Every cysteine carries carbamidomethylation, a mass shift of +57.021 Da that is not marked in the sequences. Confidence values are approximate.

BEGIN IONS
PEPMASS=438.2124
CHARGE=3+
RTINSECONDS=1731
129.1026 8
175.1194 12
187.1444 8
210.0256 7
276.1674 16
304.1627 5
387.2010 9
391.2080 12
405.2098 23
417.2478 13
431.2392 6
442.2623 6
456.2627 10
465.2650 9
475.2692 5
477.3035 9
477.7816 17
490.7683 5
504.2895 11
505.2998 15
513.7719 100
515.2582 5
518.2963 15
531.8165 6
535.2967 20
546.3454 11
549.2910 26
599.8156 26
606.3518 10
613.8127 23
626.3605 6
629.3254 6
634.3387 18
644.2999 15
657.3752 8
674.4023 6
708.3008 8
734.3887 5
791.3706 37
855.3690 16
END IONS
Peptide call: TLDKFEM(+15.99)QER
Match confidence: 90%
Next best: none
Formula: C55H89N15O20S | Monoisotopic mass: 1311.6129 Da | Mass error: +1.9 ppm | Matched intensity: 18% | Bond coverage: 4 of 9 | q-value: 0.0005 | Protein match: Phototropin (PHOT, Q8LPD9) | Position in protein: 434-443 | Organism: Chlamydomonas reinhardtii | Precursor neutral mass: 1311.615 Da | Stretches of unproven order: T1-K4, E6-Q8
Ions assigned: {"y1": 175.1194, "a2": 187.1444, "y2": 304.1627, "y4-CH4SO": 515.2582, "y5-CH4SO": 644.2999, "y5": 708.3008, "y6-CH4SO": 791.3706, "y6": 855.3690}

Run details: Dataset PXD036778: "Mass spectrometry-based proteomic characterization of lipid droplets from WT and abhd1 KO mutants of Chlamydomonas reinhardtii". Source organism: Chlamydomonas reinhardtii. Lipid droplets isolated by sucrose gradient flotation from French-press lysed N-starved cells, detergent and salt washed, trypsin digested, nanoLC-MS/MS on Q Exactive HF, label-free. Experimental condition: material: isolated lipid droplets; treatment: nitrogen starvation; genotype: abhd1-1 knockout. Peptides were generated by digestion with trypsin. The measurements were made on Q Exactive HF.